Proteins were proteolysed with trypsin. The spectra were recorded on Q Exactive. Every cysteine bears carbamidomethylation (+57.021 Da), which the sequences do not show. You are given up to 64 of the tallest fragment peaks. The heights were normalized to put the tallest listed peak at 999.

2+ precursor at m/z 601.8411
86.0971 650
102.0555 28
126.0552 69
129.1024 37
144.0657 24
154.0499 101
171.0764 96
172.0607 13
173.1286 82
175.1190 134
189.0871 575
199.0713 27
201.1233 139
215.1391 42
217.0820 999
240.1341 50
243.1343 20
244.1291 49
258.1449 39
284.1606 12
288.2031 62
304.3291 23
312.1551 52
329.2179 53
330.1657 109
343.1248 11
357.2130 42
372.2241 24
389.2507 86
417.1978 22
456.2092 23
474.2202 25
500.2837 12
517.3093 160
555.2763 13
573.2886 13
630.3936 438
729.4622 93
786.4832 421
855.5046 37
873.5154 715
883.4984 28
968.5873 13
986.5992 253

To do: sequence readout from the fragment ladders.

Precursor neutral mass is 1201.668 Da (m/z 601.8411, charge state 2+).

Start at 19.018 (water plus a proton) and follow the y series from the C-terminus:
y1 175.1190: +156.1012 = R
y2 288.2031: +113.0841 = L/I
y3 389.2507: +101.0476 = T
y4 517.3093: +128.0586 = Q
y5 630.3936: +113.0843 = L/I
y6 729.4622: +99.0686 = V
y7 786.4832: +57.0210 = G
y8 873.5154: +87.0322 = S
y9 986.5992: +113.0838 = L/I
Intact peptide (MH+) less the final y ion: 216.08 = a gap that could be D + T, or E + S

Starting from a proton (1.007), the b series reads from the N-terminus:
b2 217.0820: +216.0747 = a gap that could be D + T, or E + S
b3 330.1657: +113.0837 = L/I
b4 417.1978: +87.0321 = S
b5 474.2202: +57.0224 = G
b6 573.2886: +99.0684 = V

Combined: [gap 216.0747]LSGVLQTLR. These steps give only the mass of each gap. Any L could be I.

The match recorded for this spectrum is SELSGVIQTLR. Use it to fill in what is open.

216.0747 = SE (calculated 216.075)
Whole peptide: calculated 1201.667 Da, measured 1201.668.

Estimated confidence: high
Labelled peaks:
imm(L/I) 86.0971
imm(E) 102.0555
internal LS-CO 173.1286
y(1) 175.1190
a(2) 189.0871
b(2)-H2O 199.0713
internal LS 201.1233
internal TL 215.1391
b(2) 217.0820
internal LSG-H2O 240.1341
internal EL 243.1343
internal SGV 244.1291
internal LSG 258.1449
y(2) 288.2031
b(3)-H2O 312.1551
b(3) 330.1657
internal LSGV 357.2130
y(3)-NH3 372.2241
y(3) 389.2507
b(4) 417.1978
b(5)-H2O 456.2092
b(5) 474.2202
y(4)-NH3 500.2837
y(4) 517.3093
b(6)-H2O 555.2763
b(6) 573.2886
y(5) 630.3936
y(6) 729.4622
y(7) 786.4832
y(8)-H2O 855.5046
y(8) 873.5154
y(9)-H2O 968.5873
y(9) 986.5992